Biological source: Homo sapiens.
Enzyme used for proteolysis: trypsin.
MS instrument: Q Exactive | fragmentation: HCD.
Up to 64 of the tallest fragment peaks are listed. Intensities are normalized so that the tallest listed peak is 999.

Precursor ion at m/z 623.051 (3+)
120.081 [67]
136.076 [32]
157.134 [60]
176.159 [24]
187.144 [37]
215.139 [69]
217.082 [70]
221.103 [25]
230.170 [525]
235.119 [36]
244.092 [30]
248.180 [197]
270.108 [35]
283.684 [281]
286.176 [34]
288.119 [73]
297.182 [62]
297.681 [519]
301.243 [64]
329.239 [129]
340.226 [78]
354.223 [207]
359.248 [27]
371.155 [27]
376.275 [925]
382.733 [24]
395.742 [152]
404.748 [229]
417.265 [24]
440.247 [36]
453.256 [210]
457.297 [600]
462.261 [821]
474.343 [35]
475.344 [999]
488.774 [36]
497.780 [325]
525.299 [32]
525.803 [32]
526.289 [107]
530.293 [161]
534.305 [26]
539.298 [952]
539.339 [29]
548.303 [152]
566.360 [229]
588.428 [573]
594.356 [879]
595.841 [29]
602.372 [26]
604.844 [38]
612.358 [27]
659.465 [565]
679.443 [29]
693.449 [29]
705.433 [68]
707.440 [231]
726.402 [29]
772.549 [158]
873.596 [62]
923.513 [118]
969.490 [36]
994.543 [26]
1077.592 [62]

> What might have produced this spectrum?
(tmt)-VQHITDATLAIVK(tmt)
Match probability: 0.99
Could also be: none close

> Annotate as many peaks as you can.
[(475.34, "y2+"), (539.30, "b8-H2O++"), (376.28, "y1+"), (594.36, "b3+"), (462.26, "b6++"), (457.30, "b2+"), (588.43, "y3+"), (659.47, "y4+"), (230.17, "cleaved tag"), (297.68, "b3++"), (497.78, "b7++"), (707.44, "b4+"), (566.36, "a3+"), (404.75, "b5++"), (453.26, "b6-H2O++"), (354.22, "b4++"), (772.55, "y5+"), (395.74, "b5-H2O++"), (548.30, "b8++"), (329.24, "b1+"), (923.51, "b6+"), (288.12, "internal TDA"), (217.08, "internal TD"), (215.14, "internal IT"), (301.24, "a1+"), (1077.59, "b8-H2O+"), (873.60, "y6+"), (604.84, "b9++"), (187.14, "internal IT-CO"), (488.77, "b7-H2O++"), (270.11, "internal TDA-H2O"), (286.18, "internal ATL"), (595.84, "b9-H2O++"), (679.44, "a4+"), (359.25, "y1-NH3+"), (994.54, "b7+")]